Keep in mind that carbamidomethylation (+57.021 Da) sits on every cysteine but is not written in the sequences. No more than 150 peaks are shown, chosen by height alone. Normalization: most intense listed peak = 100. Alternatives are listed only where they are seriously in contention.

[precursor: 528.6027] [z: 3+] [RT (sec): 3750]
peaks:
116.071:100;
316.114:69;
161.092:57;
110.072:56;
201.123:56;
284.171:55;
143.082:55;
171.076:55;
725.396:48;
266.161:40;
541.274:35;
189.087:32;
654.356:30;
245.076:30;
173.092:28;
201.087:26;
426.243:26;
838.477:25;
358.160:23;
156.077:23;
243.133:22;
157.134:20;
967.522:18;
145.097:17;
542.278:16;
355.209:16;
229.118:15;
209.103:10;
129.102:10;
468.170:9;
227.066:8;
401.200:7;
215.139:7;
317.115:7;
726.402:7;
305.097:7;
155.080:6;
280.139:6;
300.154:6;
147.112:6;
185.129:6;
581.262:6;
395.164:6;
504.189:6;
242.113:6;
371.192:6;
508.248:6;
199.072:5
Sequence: STAEDIELALDAAHK 0.99
PTMs: none
Formula: C67H110N18O26
Calculated monoisotopic mass: 1582.7839 Da
Bond coverage: 11 of 14
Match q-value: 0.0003
Measured neutral mass: 1582.786 Da
Labelled peaks: int AED 316.114 | a2 161.092 | imm(H) 110.072 | int DI-CO 201.123 | y2 284.171 | int AA 143.082 | b2-H2O 171.076 | y7 725.396 | y2-H2O 266.161 | y5 541.274 | b2 189.087 | y6 654.356 | int ED 245.076 | int TA 173.092 | int AE 201.087 | y4 426.243 | y8 838.477 | int EDI 358.160 | int IE 243.133 | int LA-CO 157.134 | y9 967.522 | int TA-CO 145.097 | y5 iso1 542.278 | y3 355.209 | int DI 229.118 | int AH 209.103 | y1-H2O 129.102 | int ED-H2O 227.066 | int IE-CO 215.139 | int AED iso1 317.115 | y7 iso1 726.402 | int TA-H2O 155.080 | int AAH 280.139 | int ALD 300.154 | y1 147.112 | int LA 185.129 | b5 504.189 | b3-H2O 242.113 | int ALDA 371.192

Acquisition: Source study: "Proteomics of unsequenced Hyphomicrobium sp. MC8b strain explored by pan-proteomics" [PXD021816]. This sample is of Hyphomicrobium sp. MC8b origin. For digestion, trypsin was used. Note that the instrument was Q Exactive HF.